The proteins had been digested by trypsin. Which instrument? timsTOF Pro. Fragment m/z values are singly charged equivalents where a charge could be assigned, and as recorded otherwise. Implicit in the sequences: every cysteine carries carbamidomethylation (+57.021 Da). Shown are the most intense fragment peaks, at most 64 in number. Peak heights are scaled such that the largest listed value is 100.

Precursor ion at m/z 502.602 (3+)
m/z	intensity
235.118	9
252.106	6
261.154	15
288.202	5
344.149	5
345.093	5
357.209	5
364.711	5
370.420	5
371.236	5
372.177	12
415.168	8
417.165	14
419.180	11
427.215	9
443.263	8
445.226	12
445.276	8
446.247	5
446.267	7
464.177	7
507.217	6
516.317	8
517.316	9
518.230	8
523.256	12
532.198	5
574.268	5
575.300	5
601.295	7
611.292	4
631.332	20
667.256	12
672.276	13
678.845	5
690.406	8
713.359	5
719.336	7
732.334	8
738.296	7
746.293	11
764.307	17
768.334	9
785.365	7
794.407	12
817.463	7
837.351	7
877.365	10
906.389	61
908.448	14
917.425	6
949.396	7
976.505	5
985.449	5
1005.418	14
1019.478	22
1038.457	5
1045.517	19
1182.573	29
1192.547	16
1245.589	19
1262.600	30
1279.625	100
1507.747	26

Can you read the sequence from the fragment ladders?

The precursor appears at m/z 502.602 with charge 3+; its neutral mass is 1504.784 Da.

y series, read from the C-terminus, beginning at water plus a proton (19.018):
y2 261.154: +242.136 = a gap, perhaps E + L/I, or K + N
y4 445.276: +184.122 = a gap, perhaps A + L/I
y5 516.317: +71.041 = A
y6 631.332: +115.015 = perhaps D
y7 794.407: +163.075 = Y
y8 908.448: +114.041 = N
y9 1045.517: +137.069 = H
y10 1182.573: +137.056 = H
y11 1279.625: +97.052 = P
Spacing between the final y ion and MH+: 226.17 = perhaps L/I + L/I

The steps fix <226.17>PHHNY<115.015>A<184.122><242.136>, where a mass stands for residues that they leave open.

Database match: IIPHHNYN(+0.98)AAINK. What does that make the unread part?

II accounts for the 226.17 gap (calc. 226.168).
N(+0.98) accounts for the 115.015 gap (calc. 115.027).
AI accounts for the 184.122 gap (calc. 184.121).
NK accounts for the 242.136 gap (calc. 242.138).
The peptide's calculated mass is 1504.779 Da.

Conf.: confident
Interpreted peaks:
mz,ion
261.154,y2
445.276,y4
516.317,y5
631.332,y6
794.407,y7
908.448,y8
1045.517,y9
523.256,y9²⁺
1182.573,y10
1279.625,y11
357.209,y3-NH3
1262.600,y11-NH3
372.177,int PHH
464.177,int NYN(+0.98)A